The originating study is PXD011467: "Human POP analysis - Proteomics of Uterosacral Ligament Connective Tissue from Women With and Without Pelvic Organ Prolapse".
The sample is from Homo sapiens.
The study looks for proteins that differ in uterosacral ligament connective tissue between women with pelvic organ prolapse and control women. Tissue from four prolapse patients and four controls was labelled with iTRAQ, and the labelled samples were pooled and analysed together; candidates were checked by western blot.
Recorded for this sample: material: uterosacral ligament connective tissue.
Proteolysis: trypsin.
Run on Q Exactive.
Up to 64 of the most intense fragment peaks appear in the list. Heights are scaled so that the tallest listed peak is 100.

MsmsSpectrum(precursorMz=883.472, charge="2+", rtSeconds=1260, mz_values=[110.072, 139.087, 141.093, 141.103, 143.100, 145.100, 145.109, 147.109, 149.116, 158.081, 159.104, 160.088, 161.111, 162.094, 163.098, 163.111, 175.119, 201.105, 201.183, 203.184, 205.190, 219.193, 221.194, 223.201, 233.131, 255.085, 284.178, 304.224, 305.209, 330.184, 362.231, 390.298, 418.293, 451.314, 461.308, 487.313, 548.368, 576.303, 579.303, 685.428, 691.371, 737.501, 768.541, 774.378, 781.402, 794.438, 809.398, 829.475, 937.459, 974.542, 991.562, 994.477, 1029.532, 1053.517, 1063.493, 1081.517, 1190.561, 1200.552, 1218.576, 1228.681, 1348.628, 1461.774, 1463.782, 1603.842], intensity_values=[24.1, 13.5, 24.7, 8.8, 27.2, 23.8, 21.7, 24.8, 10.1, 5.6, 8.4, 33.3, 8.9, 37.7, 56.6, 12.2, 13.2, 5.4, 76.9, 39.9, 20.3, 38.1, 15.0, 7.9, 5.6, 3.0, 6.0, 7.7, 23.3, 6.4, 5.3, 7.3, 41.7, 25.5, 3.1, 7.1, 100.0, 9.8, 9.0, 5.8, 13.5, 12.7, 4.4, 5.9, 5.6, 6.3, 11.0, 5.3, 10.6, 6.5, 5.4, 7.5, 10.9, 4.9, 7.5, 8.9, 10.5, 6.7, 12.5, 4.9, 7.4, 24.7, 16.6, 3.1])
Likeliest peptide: [iTRAQ8plex]-LC[Carbamidomethyl]TEQ[Deamidated]GSHPK[iTRAQ8plex] 65% or none of these 35%
Observed mass: 1764.929 Da
What each peak is:
- 548.37: y2
- 418.29: b1
- 451.31: y1
- 110.07: imm H
- 305.21: whole tag
- 1218.58: b8
- 937.46: b5
- 1081.52: b7
- 994.48: b6
- 1063.49: b7-H2O
- 1348.63: y9
- 390.30: a1
- 1200.55: b8-H2O
- 685.43: y3
- 829.48: y5
- 1053.52: a7